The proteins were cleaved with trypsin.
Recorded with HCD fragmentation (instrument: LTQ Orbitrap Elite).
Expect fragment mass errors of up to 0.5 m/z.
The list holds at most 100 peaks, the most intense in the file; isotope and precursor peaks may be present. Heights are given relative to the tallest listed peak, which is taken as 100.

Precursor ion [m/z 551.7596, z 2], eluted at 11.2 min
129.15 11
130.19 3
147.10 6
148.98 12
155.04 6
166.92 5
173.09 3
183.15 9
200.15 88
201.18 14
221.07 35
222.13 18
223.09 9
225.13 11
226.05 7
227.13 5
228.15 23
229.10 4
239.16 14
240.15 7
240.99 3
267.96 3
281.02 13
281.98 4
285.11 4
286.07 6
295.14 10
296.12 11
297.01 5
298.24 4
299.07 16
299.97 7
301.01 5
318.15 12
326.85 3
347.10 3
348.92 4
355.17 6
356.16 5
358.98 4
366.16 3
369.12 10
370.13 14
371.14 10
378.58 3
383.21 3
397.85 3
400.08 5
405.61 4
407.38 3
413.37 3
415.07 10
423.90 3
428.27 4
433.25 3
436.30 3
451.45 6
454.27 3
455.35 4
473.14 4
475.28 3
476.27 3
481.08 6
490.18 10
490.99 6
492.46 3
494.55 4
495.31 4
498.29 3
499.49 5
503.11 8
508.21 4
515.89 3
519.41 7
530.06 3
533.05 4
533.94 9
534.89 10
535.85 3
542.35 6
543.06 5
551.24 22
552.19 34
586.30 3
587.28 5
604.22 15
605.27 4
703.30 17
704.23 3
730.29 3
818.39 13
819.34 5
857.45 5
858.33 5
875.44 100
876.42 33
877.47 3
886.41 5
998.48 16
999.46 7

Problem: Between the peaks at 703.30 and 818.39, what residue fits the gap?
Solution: A difference of 115.09 is observed; it matches aspartate (D), residue mass 115.03.

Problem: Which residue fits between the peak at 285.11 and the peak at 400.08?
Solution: A gap of 114.97 fits aspartate (D), residue mass 115.03.

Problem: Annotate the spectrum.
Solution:
147.10 → y1 +K
318.15 → y3 +GN
433.25 → y4 +D
490.18 → y5 +G
604.22 → y6 +N
703.30 → y7 +V
818.39 → y8 +D
875.44 → y9 +G
228.15 → b2 +NL
285.11 → b3 +G
400.08 → b4 +D
129.15 → y1-H2O
473.14 → y5-NH3
586.30 → y6-H2O
857.45 → y9-H2O
858.33 → y9-NH3
383.21 → b4-NH3
200.15 → a2
605.27 → y6 isotope
704.23 → y7 isotope
819.34 → y8 isotope
876.42 → y9 isotope

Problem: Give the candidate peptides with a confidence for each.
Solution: NLGDVNGDGNK
Assignment confidence: confident
Alternative assignments: nothing close